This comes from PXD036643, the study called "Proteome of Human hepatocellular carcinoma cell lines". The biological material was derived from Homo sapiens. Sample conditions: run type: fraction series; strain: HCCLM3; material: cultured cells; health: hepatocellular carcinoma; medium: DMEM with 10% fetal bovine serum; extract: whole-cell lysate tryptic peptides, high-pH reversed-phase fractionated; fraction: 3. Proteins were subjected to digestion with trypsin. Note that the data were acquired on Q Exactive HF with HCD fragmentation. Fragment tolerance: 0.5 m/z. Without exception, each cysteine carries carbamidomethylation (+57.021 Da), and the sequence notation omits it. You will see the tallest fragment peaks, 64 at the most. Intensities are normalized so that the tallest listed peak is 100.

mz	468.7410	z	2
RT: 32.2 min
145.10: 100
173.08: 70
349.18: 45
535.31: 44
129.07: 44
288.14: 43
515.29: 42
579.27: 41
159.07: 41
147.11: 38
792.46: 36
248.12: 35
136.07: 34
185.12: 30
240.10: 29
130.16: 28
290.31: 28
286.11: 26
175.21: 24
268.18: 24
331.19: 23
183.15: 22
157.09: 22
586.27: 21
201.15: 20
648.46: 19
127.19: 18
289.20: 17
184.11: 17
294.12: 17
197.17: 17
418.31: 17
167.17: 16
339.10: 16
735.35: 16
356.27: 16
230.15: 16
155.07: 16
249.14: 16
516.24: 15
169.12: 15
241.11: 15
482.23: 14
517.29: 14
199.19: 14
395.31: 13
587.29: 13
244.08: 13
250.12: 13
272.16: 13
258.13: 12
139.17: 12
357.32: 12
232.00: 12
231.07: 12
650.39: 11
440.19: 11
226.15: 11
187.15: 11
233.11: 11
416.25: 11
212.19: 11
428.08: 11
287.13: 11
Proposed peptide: GSGSLWTTK (0.99)
Mods: none | Elemental formula: C41H65N11O14 | Error: -4.1 ppm | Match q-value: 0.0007 | Protein match: Equilibrative nucleoside transporter 3 (SLC29A3, Q9BZD2) | Protein positions: 336-344
Peak assignments: 145.10 = b2, 349.18 = y3, 535.31 = y4, 129.07 = y1-18, 159.07 = Imm-W, 147.11 = y1, 792.46 = y7, 248.12 = y2, 268.18 = y4^2, 331.19 = y3-18, 648.46 = y5, 735.35 = y6, 230.15 = y2-18